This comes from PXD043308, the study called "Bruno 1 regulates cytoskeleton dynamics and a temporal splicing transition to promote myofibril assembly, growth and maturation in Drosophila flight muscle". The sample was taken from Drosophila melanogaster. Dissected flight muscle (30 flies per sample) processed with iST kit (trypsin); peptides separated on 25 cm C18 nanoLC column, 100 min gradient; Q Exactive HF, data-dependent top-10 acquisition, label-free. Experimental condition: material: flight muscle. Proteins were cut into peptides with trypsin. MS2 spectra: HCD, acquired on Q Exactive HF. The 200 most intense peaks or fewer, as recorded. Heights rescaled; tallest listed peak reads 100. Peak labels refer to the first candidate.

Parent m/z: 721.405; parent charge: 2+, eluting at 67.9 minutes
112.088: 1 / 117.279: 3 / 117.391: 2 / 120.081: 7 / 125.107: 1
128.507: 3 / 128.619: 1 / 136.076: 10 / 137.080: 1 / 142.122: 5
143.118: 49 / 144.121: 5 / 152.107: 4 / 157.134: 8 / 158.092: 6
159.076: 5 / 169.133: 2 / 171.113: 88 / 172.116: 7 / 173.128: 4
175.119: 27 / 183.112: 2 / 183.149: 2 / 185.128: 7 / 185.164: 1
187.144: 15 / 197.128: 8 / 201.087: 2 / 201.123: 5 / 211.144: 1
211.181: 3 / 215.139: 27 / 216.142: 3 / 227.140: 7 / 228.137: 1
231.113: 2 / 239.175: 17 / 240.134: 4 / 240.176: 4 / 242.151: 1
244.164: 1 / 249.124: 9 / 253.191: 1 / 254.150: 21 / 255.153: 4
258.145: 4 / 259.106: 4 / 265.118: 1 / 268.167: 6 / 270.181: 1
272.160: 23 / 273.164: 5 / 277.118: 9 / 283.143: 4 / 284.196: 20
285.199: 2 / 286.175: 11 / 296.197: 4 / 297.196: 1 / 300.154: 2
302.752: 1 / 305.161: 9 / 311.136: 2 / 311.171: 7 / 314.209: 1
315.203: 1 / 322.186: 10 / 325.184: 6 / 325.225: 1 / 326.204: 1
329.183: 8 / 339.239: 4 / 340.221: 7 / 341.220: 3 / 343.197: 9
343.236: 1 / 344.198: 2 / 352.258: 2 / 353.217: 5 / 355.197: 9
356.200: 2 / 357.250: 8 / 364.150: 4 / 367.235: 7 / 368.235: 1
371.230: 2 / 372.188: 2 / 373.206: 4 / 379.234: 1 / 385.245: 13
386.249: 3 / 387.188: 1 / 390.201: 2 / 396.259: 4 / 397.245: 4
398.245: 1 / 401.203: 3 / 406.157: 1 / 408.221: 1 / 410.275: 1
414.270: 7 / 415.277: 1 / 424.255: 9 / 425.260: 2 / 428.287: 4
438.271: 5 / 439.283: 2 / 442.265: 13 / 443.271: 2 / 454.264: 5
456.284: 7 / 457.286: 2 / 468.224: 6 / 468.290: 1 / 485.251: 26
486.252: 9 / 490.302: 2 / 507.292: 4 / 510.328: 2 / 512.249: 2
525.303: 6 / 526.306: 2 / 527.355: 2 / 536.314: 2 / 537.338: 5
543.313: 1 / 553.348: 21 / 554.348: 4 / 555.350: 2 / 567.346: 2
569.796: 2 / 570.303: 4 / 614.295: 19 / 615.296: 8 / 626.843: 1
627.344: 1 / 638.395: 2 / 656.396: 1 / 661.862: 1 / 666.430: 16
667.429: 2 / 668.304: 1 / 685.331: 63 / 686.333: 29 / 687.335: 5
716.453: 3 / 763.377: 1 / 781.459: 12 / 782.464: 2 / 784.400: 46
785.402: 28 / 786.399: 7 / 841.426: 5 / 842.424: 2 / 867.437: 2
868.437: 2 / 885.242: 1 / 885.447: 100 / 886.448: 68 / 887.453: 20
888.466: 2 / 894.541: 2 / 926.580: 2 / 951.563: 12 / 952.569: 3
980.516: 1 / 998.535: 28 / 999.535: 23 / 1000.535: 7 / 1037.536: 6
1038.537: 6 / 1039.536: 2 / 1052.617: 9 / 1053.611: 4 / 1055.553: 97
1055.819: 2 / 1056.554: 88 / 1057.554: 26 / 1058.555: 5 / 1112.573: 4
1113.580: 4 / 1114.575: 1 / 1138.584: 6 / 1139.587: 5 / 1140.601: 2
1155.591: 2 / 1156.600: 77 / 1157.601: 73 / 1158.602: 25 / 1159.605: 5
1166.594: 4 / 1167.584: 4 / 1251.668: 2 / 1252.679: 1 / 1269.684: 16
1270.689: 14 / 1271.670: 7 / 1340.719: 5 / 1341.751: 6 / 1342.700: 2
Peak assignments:
immonium R-NH3: 112.088
immonium F: 120.081
y1-NH3: 158.092
y1: 175.119
a2: 249.124
b2-H2O: 259.106
b2: 277.118
b3-H2O: 372.188
b3: 390.201
y5: 553.348
y5 iso1: 554.348
y5 iso2: 555.350
y6: 666.430
y6 iso1: 667.429
y7: 781.459
y7 iso1: 782.464
y8: 894.541
y9: 951.563
y9 iso1: 952.569
y10: 1052.617
What it could be:
1. EFLTGIDLPPAIR | probable, 90%
Mods: none; Chemical formula: C67H108N16O19; Intensity explained: 8%; Backbone bonds with an ion: 8 of 12; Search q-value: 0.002; Observed mass: 1440.795 Da; Stretches of unproven order: E1-F2, P9-I12